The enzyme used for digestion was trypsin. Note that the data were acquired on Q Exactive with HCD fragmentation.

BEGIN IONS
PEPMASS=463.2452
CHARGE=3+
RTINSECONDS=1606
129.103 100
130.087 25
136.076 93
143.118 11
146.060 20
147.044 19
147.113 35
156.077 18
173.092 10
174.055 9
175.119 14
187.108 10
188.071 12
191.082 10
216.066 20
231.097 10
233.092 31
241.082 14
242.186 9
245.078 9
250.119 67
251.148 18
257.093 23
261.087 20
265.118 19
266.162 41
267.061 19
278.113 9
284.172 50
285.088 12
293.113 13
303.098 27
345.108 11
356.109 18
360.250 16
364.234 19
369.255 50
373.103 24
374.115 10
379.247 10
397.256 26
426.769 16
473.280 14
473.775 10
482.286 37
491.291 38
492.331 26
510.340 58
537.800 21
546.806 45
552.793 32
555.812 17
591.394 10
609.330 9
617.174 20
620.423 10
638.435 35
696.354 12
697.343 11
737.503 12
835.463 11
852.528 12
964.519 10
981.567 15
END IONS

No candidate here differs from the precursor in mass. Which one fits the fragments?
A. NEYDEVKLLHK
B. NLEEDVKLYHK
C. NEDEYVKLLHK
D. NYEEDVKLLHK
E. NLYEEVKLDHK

NYEEDVKLLHK (D).

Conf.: very strong, 99%
Marked peaks:
147.11	y1+
284.17	y2+
397.26	y3+
510.34	y4+
638.44	y5+
737.50	y6+
369.26	y6++
852.53	y7+
426.77	y7++
981.57	y8+
491.29	y8++
555.81	y9++
278.11	b2+
129.10	y1-H2O+
130.09	y1-NH3+
266.16	y2-H2O+
379.25	y3-H2O+
492.33	y4-H2O+
482.29	y8-H2O++
546.81	y9-H2O++
261.09	b2-NH3+
250.12	a2+
242.19	int KL
245.08	int ED
251.15	int LH
265.12	int YE-CO
293.11	int YE
364.23	int LLH
136.08	imm Y